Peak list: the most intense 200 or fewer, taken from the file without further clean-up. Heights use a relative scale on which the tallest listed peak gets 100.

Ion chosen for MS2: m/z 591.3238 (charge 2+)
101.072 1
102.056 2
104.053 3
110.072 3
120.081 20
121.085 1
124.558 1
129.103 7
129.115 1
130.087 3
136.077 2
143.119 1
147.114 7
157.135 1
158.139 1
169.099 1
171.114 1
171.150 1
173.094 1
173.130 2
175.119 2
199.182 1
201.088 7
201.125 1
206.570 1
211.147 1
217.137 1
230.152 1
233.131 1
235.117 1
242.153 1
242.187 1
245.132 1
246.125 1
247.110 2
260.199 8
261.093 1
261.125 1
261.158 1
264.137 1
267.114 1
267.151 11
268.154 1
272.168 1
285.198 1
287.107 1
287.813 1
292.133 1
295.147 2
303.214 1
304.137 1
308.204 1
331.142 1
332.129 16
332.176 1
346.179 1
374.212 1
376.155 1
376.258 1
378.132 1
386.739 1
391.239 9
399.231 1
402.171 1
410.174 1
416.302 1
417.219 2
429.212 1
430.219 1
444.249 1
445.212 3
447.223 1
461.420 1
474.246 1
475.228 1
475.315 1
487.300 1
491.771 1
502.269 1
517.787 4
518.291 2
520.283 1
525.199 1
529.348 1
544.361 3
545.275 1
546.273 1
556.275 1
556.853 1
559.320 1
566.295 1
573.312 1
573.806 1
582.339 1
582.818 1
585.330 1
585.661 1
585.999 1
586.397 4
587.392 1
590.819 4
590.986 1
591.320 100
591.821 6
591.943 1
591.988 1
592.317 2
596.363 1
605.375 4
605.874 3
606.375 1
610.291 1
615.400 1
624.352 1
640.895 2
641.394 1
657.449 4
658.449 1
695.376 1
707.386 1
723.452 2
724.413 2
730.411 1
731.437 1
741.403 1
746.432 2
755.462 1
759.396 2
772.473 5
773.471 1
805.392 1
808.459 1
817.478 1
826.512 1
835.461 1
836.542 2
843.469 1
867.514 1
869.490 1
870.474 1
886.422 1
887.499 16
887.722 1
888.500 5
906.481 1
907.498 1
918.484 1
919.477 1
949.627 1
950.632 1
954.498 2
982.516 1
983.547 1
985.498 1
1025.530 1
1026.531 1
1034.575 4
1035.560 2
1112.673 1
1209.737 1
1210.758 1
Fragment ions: 147.11: y1 +K, 303.21: y2 +R, 416.30: y3 +I, 544.36: y4 +Q, 657.45: y5 +L, 772.47: y6 +D, 386.74: y6²⁺, 887.50: y7 +D, 444.25: y7²⁺, 1034.58: y8 +F, 517.79: y8²⁺, 295.15: b2 +FF, 410.17: b3 +D, 525.20: b4 +D, 129.10: y1-H2O, 130.09: y1-NH3, 869.49: y7-H2O, 870.47: y7-NH3, 267.15: a2, 582.82: p-NH3²⁺, 591.32: p²⁺, 378.13: internal-FDD, 101.07: imm Q, 120.08: imm F, 129.12: imm R, 121.09: imm F+i, 268.15: a2+i, 518.29: y8²⁺+i, 591.82: p²⁺+i, 658.45: y5+i, 773.47: y6+i, 888.50: y7+i
Sequences that fit:
#1 FFDDLQIRK | confident
Modified residues: none; Elemental formula: C55H84N14O15; Cleavages seen: 8 of 8; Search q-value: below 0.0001; Protein match: Glycerol operon regulatory protein (DEACI_0108, A0A8S0Y1H7); Protein positions: 77-85; Protein's organism: Acididesulfobacillus acetoxydans; Precursor neutral mass: 1180.633 Da; Order taken from the database: none
Probable second peptide in the scan: QYTVAPYLIHPLTKK, charge 3, m/z 591.35; its peaks: 292.13: b2, 376.26: y3, 586.40: y5, 723.45: y6, 836.54: y7, 949.63: y8, 1209.74: y10

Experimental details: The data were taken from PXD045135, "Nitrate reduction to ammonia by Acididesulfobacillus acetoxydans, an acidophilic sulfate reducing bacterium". The origin of the sample is Acididesulfobacillus acetoxydans. Experimental condition: strain: DSM 29876; material: cells; medium: anoxic basal medium with glycerol and yeast extract; time: mid-exponential phase; treatment: nitrate as electron acceptor (20 mM nitrate). The protein sample was treated with trypsin for digestion. Acquired on Orbitrap Exploris 480 with HCD.